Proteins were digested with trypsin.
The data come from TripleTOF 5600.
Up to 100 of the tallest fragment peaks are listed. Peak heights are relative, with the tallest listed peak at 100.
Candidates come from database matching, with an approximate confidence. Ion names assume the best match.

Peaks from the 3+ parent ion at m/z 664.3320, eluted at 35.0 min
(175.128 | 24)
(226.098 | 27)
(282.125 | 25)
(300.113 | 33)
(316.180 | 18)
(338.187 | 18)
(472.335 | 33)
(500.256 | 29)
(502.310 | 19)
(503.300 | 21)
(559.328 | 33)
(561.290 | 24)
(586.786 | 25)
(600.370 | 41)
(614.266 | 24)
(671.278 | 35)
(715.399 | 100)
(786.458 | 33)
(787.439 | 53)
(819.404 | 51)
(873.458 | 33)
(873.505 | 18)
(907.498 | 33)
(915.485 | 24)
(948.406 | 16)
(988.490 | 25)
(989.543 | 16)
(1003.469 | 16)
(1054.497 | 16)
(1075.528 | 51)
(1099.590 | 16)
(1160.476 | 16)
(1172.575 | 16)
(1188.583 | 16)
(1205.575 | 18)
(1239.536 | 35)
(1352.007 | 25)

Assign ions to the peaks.
300.113 is int PSD | 472.335 is y4 | 561.290 is b5 | 586.786 is y11^2+ | 600.370 is y5 | 715.399 is y6 | 786.458 is y7 | 819.404 is b7 | 873.458 is y8 | 988.490 is y9 | 1003.469 is b9 | 1075.528 is y10 | 1172.575 is y11 | 1205.575 is b11

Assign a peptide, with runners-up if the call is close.
AKFDVEEPSDSADQALLR - high, 99%